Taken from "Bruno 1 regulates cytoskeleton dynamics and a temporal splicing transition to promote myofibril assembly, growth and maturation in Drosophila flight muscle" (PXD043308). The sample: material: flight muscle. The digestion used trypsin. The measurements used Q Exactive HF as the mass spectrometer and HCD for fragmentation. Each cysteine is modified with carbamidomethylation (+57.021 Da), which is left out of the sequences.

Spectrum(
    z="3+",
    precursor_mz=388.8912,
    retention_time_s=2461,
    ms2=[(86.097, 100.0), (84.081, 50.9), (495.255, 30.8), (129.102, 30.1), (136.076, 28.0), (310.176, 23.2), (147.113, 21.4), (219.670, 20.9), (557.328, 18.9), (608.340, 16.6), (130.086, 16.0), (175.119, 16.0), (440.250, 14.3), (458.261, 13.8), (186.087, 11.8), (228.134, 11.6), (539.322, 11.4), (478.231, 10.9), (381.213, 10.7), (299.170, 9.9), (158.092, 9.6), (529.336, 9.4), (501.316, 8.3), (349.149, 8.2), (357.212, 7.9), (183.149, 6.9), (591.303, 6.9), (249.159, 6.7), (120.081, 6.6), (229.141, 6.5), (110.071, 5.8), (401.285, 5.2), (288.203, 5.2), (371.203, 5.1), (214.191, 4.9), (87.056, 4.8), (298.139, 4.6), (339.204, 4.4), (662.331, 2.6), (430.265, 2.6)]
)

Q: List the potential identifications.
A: KLDTVINAYK
Conf.: very high
Next best: -

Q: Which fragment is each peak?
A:
* 86.097 = imm L/I
* 84.081 = imm K-NH3
* 495.255 = y4
* 129.102 = y1-H2O
* 136.076 = imm Y
* 310.176 = y2
* 147.113 = y1
* 557.328 = b5
* 608.340 = y5
* 130.086 = y1-NH3
* 440.250 = b4-H2O
* 458.261 = b4
* 186.087 = int(NA)
* 228.134 = int(IN)
* 539.322 = b5-H2O
* 478.231 = y4-NH3
* 381.213 = y3
* 299.170 = int(INA)
* 158.092 = int(NA-CO)
* 529.336 = a5
* 349.149 = int(NAY)
* 357.212 = b3
* 214.191 = a2
* 87.056 = imm N
* 339.204 = b3-H2O
* 430.265 = a4

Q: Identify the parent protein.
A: ATP synthase subunit O, mitochondrial (ATPsynO, Q24439), residues 116 to 125; it is shared, with other genes numbering 1.

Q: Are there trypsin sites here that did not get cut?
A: After K1; 1 in total.

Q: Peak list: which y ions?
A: y1, y2, y3, y4 and y5.

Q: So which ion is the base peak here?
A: For m/z 86.097, the assignment is imm L/I: the immonium ion of leucine or isoleucine.